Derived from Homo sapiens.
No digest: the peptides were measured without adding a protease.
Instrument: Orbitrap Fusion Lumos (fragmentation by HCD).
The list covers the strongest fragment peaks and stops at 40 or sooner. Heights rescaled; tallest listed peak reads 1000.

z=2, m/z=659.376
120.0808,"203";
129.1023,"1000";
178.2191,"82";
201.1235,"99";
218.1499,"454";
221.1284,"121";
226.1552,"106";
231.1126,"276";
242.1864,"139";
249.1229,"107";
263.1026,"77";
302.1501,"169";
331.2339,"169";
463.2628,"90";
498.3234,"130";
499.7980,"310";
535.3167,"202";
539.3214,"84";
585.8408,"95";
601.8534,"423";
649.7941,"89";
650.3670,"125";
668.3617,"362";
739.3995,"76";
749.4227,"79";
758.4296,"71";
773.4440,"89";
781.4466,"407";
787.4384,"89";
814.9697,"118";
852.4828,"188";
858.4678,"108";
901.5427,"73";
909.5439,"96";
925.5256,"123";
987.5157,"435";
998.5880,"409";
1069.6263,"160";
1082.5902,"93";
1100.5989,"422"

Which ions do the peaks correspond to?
{"y2": 218.1499, "y3": 331.2339, "y7": 773.4440, "y8": 901.5427, "y9": 998.5880, "y9^2": 499.7980, "y10": 1069.6263, "y10^2": 535.3167, "y11^2": 585.8408, "b2": 249.1229, "b7": 787.4384, "b8": 858.4678, "b9": 987.5157, "b10": 1100.5989, "y2-NH3": 201.1235, "b2-H2O": 231.1126, "b3-H2O": 302.1501, "b10-H2O": 1082.5902, "a2": 221.1284, "prec-H2O^2": 650.3670, "internal PK": 226.1552, "internal IK": 242.1864, "internal PKEIA": 539.3214, "internal PKEIAE": 668.3617, "imm. F": 120.0808}

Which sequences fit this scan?
FTAPKEIAEIKA [0.99]